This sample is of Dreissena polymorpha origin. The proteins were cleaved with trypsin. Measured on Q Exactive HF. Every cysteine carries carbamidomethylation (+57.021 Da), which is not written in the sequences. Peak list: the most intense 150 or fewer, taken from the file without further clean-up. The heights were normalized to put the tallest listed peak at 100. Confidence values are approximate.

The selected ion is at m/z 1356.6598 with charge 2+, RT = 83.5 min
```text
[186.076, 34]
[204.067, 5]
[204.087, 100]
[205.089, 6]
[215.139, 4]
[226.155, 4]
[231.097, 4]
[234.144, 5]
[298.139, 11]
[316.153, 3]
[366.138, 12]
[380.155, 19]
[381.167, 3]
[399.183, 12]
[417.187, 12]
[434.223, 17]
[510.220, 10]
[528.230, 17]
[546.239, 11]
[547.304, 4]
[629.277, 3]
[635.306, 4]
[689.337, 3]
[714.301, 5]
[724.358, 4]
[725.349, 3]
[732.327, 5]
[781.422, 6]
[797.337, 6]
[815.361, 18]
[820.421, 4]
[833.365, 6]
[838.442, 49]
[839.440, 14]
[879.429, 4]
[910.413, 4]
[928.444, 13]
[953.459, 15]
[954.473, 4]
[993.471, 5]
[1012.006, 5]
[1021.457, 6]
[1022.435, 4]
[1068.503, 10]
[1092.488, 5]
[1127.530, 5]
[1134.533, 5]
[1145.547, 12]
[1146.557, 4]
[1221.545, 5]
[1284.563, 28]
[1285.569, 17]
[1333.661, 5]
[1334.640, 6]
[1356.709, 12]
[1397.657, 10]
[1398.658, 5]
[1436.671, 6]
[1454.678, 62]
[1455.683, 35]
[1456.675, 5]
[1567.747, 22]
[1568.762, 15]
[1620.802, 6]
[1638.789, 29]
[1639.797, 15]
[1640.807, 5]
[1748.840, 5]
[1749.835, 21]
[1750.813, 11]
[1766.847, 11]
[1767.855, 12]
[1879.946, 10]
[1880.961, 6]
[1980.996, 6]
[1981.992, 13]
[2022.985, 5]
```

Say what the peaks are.
y2 = 234.144, y4 = 434.223, y5 = 547.304, y7 = 781.422, y8 = 838.442, y9 = 953.459, y10 = 1068.503, y12 = 1284.563, y13 = 1397.657, y14 = 1454.678, y15 = 1567.747, y16 = 1638.789, y17 = 1766.847, y18 = 1879.946, y19 = 1980.996, b3 = 316.153, b5 = 546.239, b6 = 732.327, b7 = 833.365, b10 = 1145.547, y8-H2O = 820.421, y14-H2O = 1436.671, y16-H2O = 1620.802, y17-H2O = 1748.840, y17-NH3 = 1749.835, b3-H2O = 298.139, b4-H2O = 399.183, b5-H2O = 528.230, b6-H2O = 714.301, b7-H2O = 815.361, b8-H2O = 928.444, b10-H2O = 1127.530, internal IT = 215.139, internal TE = 231.097, y8 13C = 839.440, b10 13C = 1146.557, y12 13C = 1285.569, y13 13C = 1398.658, y14 13C = 1455.683, y14 13C2 = 1456.675, y15 13C = 1568.762, y16 13C = 1639.797, y16 13C2 = 1640.807, y17 13C = 1767.855, y18 13C = 1880.961, y19 13C = 1981.992

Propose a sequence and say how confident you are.
DSITEWTIQAIGISEDDGPHIAESK
Confidence in the match: 0.99

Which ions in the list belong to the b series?
b3, b5, b6, b7 and b10.